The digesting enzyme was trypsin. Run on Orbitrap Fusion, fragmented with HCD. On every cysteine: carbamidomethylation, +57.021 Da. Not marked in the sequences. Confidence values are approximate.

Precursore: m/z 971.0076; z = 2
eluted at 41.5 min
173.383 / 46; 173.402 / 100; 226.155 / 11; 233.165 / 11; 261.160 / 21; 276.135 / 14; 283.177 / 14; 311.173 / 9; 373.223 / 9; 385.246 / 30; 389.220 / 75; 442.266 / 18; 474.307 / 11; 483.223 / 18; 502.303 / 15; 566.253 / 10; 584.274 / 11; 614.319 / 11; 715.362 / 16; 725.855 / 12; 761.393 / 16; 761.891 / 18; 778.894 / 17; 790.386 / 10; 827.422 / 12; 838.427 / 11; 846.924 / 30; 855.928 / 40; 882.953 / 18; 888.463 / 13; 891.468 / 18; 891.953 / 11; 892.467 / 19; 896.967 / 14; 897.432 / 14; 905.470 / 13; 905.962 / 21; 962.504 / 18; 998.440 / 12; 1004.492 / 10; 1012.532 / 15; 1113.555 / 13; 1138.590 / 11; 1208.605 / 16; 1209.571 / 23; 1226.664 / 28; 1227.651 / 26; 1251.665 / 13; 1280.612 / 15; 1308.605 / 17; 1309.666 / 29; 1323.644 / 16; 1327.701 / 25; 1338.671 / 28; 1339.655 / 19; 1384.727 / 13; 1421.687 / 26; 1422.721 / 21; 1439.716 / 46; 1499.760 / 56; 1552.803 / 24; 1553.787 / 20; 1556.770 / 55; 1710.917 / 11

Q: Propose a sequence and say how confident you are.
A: IFQITSNAHTLTGDGPGVL (0.99)

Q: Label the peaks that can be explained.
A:
233.165 a2
261.160 b2
276.135 internal FQ
311.173 internal GPGV
385.246 y4
389.220 b3
442.266 y5
474.307 a4
502.303 b4
614.319 y7
715.362 y8
778.894 b15^2
827.422 b16^2
846.924 b17-H2O^2
855.928 b17^2
905.470 b18^2
905.962 y18-NH3^2
962.504 precursor-NH3^2
1012.532 b9
1113.555 b10
1226.664 b11
1327.701 b12
1338.671 y14
1384.727 b13
1421.687 y15-H2O
1439.716 y15
1499.760 b14
1552.803 y16
1556.770 b15